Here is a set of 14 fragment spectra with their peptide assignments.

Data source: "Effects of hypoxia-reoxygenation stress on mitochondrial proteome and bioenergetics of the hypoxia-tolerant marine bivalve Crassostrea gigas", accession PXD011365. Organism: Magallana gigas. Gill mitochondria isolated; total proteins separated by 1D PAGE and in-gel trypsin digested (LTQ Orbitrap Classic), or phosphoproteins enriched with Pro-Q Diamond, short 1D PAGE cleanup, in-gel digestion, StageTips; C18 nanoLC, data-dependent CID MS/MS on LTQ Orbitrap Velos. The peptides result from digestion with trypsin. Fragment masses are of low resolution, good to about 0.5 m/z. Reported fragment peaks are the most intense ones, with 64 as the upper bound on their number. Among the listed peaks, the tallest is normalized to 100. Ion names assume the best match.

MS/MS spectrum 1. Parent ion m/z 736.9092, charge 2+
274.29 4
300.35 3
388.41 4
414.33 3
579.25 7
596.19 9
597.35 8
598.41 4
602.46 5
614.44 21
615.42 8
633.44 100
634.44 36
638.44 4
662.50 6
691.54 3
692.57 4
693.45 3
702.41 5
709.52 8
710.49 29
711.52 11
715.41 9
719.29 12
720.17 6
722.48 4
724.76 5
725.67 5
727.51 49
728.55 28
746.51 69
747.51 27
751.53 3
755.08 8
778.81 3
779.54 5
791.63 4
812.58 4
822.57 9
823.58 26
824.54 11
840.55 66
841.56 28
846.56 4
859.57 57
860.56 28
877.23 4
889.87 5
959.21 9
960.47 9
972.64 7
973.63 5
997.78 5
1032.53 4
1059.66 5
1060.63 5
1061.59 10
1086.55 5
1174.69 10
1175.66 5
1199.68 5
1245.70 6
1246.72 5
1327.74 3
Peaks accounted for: 274.29: y2 +VR | 633.44: y5 +PFD | 746.51: y6 +I | 859.57: y7 +I | 972.64: y8 +L | 1059.66: y9 +S | 1174.69: y10 +D | 1245.70: y11 +A | 414.33: b4 | 614.44: b6 +SL | 727.51: b7 +I | 840.55: b8 +I | 1199.68: b11 +PFD | 709.52: b7-H2O | 710.49: b7-NH3 | 822.57: b8-H2O | 823.58: b8-NH3 | 812.58: a8 | 634.44: y5 isotope | 711.52: b7-NH3 isotope | 728.55: b7 isotope | 747.51: y6 isotope | 824.54: b8-NH3 isotope | 860.56: y7 isotope | 973.63: y8 isotope | 1175.66: y10 isotope | 1246.72: y11 isotope
Possible sequences:
  NLADSLIIPFDVR (confidence 99%)

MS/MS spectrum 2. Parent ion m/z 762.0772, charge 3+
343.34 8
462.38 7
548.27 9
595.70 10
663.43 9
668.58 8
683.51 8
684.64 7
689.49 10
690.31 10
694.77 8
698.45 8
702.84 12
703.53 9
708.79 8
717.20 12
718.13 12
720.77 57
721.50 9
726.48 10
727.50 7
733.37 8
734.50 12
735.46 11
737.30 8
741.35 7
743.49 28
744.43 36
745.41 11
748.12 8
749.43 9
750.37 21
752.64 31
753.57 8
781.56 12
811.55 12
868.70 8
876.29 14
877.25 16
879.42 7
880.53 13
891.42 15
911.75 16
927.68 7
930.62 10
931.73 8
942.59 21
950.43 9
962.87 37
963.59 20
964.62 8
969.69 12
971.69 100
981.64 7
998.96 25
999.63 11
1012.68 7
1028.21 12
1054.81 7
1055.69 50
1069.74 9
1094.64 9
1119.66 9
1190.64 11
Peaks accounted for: 663.43: y5 | 891.42: y7 +DL | 1119.66: y9 +NN | 1190.64: y10 +A | 702.84: y12++ +TI | 752.64: y13++ +V | 971.69: y17++ | 1028.21: y18++ +I | 343.34: b3 +DNI | 781.56: b7 | 880.53: b8 +V | 981.64: b9 +T | 1094.64: b10 +I | 811.55: b15++ | 942.59: b17++ +DF | 998.96: b18++ +I | 1055.69: b19++ +I | 963.59: b9-H2O | 548.27: y4 or b10++ | 964.62: b9-H2O isotope
Possible sequences:
  DNIPDIIVTIANNDLDFIIR (confidence 99%)

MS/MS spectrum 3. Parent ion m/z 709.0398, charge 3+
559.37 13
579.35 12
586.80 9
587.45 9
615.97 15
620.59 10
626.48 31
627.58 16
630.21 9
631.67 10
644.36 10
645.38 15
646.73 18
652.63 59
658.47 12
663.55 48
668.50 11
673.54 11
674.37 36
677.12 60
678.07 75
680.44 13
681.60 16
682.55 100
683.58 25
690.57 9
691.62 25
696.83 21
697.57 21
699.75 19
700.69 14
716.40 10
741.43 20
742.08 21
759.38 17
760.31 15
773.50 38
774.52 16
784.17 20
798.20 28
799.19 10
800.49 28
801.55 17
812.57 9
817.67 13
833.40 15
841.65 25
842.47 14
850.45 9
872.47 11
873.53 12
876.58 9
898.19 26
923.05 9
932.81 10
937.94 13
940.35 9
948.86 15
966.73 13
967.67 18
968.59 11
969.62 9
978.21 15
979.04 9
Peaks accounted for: 559.37: y5 | 658.47: y6 +V | 773.50: y7 +D | 663.55: y12++ | 741.43: y13++ +R | 798.20: y14++ +L | 898.19: y16++ +EA | 978.21: y17++ +C(cam) | 652.63: y17+++ | 644.36: b6 | 800.49: b7 +R | 620.59: b11++ | 677.12: b12++ +L | 784.17: b14++ +DV | 841.65: b15++ +D | 774.52: y7 isotope | 801.55: b7 isotope
Possible sequences:
  GIC(cam)EALRPLDNLDVDGLVR (confidence 99%)

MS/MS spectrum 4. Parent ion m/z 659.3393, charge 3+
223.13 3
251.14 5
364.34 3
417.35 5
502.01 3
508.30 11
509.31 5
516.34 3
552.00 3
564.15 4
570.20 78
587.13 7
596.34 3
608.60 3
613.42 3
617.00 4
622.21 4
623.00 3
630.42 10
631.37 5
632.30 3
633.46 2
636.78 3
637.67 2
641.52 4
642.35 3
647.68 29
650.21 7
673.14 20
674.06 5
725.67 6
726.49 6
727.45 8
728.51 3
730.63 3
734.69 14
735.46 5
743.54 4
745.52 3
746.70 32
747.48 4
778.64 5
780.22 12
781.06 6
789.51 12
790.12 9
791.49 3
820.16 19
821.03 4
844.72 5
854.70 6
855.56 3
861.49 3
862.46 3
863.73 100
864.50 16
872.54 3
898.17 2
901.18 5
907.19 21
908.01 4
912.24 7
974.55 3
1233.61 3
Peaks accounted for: 630.42: y6 | 727.45: y7 +P | 502.01: y9++ +FK | 673.14: y13++ | 746.70: y14++ +F | 820.16: y15++ +F | 863.73: y16++ +S | 907.19: y17++ +S | 251.14: b2 +YS | 861.49: b8 | 974.55: b9 +L | 570.20: y16-H2O+++ | 631.37: y6 isotope | 728.51: y7 isotope
Possible sequences:
  YSSFFTAGLFKPEGPSLK (confidence 90%)

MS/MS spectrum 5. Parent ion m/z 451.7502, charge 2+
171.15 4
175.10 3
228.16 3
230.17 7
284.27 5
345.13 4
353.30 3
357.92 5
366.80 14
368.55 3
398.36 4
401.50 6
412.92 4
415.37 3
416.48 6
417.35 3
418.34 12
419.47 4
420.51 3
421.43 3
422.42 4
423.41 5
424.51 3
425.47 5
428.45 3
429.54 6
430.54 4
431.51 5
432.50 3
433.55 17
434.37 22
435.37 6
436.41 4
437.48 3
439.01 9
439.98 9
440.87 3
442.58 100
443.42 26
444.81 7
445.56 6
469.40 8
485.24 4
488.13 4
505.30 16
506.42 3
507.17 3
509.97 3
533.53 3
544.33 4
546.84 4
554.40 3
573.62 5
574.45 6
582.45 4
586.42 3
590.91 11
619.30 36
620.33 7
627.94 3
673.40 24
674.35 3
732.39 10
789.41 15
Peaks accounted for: 418.34: y4 | 505.30: y5 +S | 619.30: y6 +N | 732.39: y7 +I | 366.80: y7++ | 789.41: y8 +G | 171.15: b2 +LG | 284.27: b3 +I | 398.36: b4 +N | 485.24: b5 +S | 582.45: b6 +P | 442.58: precursor-H2O++ | 419.47: y4 isotope | 506.42: y5 isotope | 620.33: y6 isotope
Possible sequences:
  LGINSPSSK (confidence 99%)

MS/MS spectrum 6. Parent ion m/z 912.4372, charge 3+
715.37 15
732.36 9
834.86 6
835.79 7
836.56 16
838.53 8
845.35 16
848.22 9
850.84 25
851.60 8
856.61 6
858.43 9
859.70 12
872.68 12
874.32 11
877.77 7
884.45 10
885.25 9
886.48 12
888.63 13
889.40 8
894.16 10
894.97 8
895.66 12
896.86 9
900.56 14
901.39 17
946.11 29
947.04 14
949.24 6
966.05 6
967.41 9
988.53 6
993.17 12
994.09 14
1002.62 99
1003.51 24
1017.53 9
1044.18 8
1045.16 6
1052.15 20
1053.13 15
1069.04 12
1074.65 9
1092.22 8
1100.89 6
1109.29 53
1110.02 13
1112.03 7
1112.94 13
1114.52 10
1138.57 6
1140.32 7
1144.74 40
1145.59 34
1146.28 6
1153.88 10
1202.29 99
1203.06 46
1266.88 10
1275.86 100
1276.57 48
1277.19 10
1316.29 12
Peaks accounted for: 888.63: y16++ | 946.11: y17++ +D | 1002.62: y18++ +I | 1052.15: y19++ +V | 1109.29: y20++ +N | 1144.74: y21++ +A | 1202.29: y22++ +D | 1275.86: y23++ +F | 732.36: b7 | 845.35: b8 +I | 856.61: b15++ | 715.37: b7-NH3
Possible sequences:
  NAFDANVIDMEEYAQDLHTVAGALK (confidence 90%)

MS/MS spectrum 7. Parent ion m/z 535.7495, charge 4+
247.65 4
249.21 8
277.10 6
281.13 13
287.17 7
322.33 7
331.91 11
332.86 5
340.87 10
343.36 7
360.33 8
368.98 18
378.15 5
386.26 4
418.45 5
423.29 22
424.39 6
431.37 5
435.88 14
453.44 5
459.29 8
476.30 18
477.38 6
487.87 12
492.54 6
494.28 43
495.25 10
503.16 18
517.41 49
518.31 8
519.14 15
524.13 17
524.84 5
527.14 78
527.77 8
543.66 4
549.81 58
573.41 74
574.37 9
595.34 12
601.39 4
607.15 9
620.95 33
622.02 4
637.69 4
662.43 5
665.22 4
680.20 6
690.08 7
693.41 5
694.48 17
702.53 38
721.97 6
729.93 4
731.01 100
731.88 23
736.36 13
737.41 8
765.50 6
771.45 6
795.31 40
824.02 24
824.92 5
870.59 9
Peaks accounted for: 322.33: y2 +FR | 423.29: y3 +T | 494.28: y4 +A | 340.87: y5++ +W | 601.39: b5 | 620.95: b10++ | 702.53: b11++ +Y | 731.01: b12++ +G | 487.87: b12+++ | 824.02: b13++ +W | 549.81: b13+++ | 607.15: b15+++ +AT | 476.30: y4-H2O | 662.43: y5-H2O | 424.39: y3 isotope | 477.38: y4-H2O isotope | 495.25: y4 isotope
Possible sequences:
  KFDPIHEDEEYGWATFR (confidence 99%)

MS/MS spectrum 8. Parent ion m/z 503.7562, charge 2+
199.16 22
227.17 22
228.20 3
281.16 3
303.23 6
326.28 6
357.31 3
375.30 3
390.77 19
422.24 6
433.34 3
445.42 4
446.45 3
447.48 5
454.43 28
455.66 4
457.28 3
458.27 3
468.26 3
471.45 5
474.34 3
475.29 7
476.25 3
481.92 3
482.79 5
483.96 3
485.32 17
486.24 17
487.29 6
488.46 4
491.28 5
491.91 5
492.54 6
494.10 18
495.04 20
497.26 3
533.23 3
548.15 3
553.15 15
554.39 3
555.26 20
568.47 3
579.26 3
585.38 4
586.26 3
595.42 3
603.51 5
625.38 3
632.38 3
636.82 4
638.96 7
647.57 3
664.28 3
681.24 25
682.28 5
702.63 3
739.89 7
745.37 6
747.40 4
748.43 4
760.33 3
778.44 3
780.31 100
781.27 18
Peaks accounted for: 422.24: y3 +C(cam)DK | 553.15: y4 +M | 681.24: y5 +Q | 780.31: y6 +V | 390.77: y6++ | 227.17: b2 +LI | 326.28: b3 +V | 454.43: b4 +Q | 585.38: b5 +M | 745.37: b6 +C(cam) | 664.28: y5-NH3 | 199.16: a2 | 495.04: precursor-H2O++ | 682.28: y5 isotope | 781.27: y6 isotope
Possible sequences:
  LIVQMC(cam)DK (confidence 99%)

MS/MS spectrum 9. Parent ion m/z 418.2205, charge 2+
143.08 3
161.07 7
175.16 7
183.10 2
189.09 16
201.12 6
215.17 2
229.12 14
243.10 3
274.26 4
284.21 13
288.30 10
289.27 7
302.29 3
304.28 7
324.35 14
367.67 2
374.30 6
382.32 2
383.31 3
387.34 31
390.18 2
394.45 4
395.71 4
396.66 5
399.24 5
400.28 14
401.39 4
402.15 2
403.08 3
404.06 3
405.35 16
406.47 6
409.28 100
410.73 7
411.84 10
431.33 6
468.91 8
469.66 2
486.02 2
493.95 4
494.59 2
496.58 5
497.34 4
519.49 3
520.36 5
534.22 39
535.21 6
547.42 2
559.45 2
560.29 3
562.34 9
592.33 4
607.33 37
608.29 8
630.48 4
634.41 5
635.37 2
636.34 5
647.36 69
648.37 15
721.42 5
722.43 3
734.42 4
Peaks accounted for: 175.16: y1 +R | 405.35: y3 +MV | 534.22: y4 +E | 647.36: y5 +L | 324.35: y5++ | 734.42: y6 +S | 189.09: b2 +TS | 302.29: b3 +L | 431.33: b4 +E | 562.34: b5 +M | 387.34: y3-H2O | 284.21: b3-H2O | 161.07: a2 | 409.28: precursor-H2O++ | 406.47: y3 isotope | 535.21: y4 isotope | 648.37: y5 isotope
Possible sequences:
  TSLEMVR (confidence 99%)

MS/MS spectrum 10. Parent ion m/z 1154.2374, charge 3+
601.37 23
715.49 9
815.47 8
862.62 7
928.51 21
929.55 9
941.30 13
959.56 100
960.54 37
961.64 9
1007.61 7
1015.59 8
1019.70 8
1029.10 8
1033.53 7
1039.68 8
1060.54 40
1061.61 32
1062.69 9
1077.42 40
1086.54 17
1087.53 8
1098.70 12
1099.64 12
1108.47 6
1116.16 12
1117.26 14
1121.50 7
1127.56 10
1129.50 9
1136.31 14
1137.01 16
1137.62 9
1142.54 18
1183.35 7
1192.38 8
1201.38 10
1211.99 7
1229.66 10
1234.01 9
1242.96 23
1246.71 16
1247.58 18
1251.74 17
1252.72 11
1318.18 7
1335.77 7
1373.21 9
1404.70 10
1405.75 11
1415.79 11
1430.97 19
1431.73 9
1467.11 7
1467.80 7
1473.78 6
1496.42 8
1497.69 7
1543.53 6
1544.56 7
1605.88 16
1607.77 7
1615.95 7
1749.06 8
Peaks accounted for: 601.37: y5 | 715.49: y6 +N | 862.62: y7 +F | 959.56: y8 +P | 1060.54: y9 +T | 1246.71: y10 +W | 1404.70: y12 +GT | 1605.88: y14 +SN | 815.47: b8 | 1015.59: b10 +IS | 1086.54: b11 +A | 1415.79: b14 +SEL | 1029.10: b20++ | 1201.38: b23++ +GTW | 1251.74: b24++ +T | 1430.97: b27++ +PFN | 1229.66: y10-NH3 | 1607.77: y30-H2O++ | 928.51: b9 or b18++ | 960.54: y8 isotope | 1061.61: y9 isotope | 1087.53: b11 isotope
Possible sequences:
  IDKDQSGAISASELQQALSNGTWTPFNPETVR (confidence 90%)

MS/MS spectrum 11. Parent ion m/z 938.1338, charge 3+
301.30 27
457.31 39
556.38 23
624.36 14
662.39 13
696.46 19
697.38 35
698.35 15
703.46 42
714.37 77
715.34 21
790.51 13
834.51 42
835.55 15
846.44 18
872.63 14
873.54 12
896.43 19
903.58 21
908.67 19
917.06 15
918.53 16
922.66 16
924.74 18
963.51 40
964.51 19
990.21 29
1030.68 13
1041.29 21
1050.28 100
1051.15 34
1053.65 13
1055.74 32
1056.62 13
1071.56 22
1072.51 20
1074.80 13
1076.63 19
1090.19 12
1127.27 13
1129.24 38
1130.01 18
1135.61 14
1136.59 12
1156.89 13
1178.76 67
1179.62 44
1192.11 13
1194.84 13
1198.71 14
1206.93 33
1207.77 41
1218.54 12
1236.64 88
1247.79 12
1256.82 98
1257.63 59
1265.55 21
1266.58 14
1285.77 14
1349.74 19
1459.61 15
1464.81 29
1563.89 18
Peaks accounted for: 301.30: y3 +GPK | 457.31: y5 +GV | 556.38: y6 +V | 703.46: y7 +F | 834.51: y8 +M | 963.51: y9 +E | 1076.63: y10 +L | 1050.28: y20++ | 1156.89: y22++ +NV | 1192.11: y23++ +A | 714.37: b8 | 1071.56: b11 +PFL | 990.21: b20++ | 1055.74: b21++ +M | 1129.24: b22++ +F | 1178.76: b23++ +V | 1206.93: b24++ +G | 1041.29: y20-H2O++ | 696.46: b8-H2O | 697.38: b8-NH3 | 1053.65: b11-H2O | 1247.79: b25-H2O++ or y24-H2O++ | 1256.82: y24++ or b25++ | 698.35: b8-NH3 isotope | 715.34: b8 isotope | 835.55: y8 isotope | 964.51: y9 isotope
Possible sequences:
  ATAGEANVPFLSASGSEFLEMFVGVGPK (confidence 90%)

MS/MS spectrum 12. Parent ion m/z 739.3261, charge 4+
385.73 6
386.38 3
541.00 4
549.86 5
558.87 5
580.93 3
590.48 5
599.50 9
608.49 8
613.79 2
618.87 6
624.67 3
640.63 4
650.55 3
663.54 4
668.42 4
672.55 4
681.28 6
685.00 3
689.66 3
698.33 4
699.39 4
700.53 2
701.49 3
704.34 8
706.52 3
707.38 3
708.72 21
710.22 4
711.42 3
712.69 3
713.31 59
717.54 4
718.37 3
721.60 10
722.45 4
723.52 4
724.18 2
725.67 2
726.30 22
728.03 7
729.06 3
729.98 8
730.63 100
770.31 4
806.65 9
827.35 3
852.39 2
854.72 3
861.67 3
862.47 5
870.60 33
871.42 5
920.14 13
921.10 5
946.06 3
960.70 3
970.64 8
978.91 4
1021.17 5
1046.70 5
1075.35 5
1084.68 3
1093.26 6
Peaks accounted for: 852.39: y8 | 806.65: y15++ | 870.60: y16++ +Q | 920.14: y17++ +V | 970.64: y18++ +T | 699.39: b6 | 770.31: b7 +A | 827.35: b8 +G | 608.49: b12++ | 599.50: b12-H2O++ | 700.53: b6 isotope
Possible sequences:
  SRPENDAGSTTVQEFSTASHGSGMDETR (confidence 90%)

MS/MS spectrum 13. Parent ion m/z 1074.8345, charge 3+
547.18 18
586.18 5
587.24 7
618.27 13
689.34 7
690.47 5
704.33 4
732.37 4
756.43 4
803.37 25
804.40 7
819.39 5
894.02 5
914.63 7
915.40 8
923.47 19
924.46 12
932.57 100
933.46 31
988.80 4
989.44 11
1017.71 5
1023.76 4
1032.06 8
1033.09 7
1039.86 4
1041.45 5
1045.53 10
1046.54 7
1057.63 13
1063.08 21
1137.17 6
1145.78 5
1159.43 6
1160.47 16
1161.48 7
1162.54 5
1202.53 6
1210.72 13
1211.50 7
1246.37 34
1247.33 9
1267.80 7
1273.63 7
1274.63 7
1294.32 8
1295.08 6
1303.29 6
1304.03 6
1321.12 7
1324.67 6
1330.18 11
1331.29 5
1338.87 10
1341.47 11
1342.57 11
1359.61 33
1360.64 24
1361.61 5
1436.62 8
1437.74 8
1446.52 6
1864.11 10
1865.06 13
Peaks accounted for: 547.18: y5 | 618.27: y6 +A | 689.34: y7 +A | 803.37: y8 +N | 1045.53: y10 +LE | 1160.47: y11 +D | 1273.63: y12 +L | 1436.62: y13 +Y | 932.57: y17++ | 989.44: y18++ +L | 1246.37: y23++ | 732.37: b7 | 1159.43: b11 | 1359.61: b13 +SL | 894.02: b17++ | 1210.72: b22++ | 1267.80: b23++ +N | 1303.29: b24++ +A | 1338.87: b25++ +A | 915.40: y9-NH3 | 923.47: y17-H2O++ | 586.18: b6-H2O | 587.24: b6-NH3 | 1041.45: b10-NH3 | 1137.17: b21-H2O++ | 1294.32: b24-H2O++ | 704.33: a7 | 804.40: y8 isotope | 1046.54: y10 isotope | 1161.48: y11 isotope | 1360.64: b13 isotope | 1437.74: y13 isotope
Possible sequences:
  ESDSNAKPTQTSLPSNEYLDLENAAGNSNR (confidence 90%)

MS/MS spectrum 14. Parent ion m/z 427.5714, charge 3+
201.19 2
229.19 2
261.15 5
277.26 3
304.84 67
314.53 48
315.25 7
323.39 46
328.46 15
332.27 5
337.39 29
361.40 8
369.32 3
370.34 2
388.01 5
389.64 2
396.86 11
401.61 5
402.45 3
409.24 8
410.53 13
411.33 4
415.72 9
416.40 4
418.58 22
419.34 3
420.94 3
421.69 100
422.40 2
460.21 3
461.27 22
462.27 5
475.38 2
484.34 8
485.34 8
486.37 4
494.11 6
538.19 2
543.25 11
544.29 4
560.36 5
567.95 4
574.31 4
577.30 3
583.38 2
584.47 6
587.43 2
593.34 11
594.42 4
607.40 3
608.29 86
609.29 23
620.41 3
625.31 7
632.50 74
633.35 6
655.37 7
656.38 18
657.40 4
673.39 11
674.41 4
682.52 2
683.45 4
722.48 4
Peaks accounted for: 332.27: y3 +NAK | 461.27: y4 +E | 608.29: y5 +F | 304.84: y5++ | 361.40: y6++ +I | 560.36: b5 | 673.39: b6 +I | 337.39: b6++ | 485.34: b4-H2O | 656.38: b6-NH3 | 229.19: a2 | 421.69: precursor-H2O+++ | 462.27: y4 isotope | 609.29: y5 isotope | 657.40: b6-NH3 isotope | 674.41: b6 isotope
Possible sequences:
  QKVFGIFENAK (confidence 99%)